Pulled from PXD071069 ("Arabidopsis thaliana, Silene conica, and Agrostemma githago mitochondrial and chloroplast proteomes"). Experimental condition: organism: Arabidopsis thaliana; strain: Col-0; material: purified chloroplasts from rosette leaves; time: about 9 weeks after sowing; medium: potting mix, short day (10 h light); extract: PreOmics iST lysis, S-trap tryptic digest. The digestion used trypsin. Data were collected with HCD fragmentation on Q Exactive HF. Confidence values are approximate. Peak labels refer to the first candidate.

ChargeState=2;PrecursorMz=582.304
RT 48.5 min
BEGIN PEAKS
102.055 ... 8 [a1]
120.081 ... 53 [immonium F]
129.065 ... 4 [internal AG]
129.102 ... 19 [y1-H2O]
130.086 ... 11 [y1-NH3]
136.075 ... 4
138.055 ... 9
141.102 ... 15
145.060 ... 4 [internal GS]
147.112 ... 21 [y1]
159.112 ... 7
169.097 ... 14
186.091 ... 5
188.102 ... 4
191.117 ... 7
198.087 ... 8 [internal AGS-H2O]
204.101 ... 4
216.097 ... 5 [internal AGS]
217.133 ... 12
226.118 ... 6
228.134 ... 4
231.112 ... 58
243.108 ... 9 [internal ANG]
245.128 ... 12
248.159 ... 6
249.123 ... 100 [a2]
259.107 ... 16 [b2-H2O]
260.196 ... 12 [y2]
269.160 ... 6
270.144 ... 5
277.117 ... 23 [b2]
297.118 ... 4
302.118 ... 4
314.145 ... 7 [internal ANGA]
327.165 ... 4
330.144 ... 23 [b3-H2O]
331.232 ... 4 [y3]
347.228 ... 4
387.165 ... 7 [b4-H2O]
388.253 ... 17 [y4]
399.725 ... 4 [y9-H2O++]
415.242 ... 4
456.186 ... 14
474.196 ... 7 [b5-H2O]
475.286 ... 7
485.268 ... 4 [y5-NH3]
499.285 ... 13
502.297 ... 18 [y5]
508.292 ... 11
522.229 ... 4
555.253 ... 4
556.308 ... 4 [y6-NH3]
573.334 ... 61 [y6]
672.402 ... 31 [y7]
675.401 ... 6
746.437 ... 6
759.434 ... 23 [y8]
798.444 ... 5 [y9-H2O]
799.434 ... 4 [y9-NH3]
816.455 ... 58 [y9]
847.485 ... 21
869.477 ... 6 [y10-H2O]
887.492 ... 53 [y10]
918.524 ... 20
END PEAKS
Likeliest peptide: EFAGSVANGALK
Posterior probability: 99%
Alternatives: none close
Chemical formula: C51H82N14O17
Monoisotopic mass: 1162.5982 Da
Explained intensity: 67%
Cleavages seen: 10 of 11
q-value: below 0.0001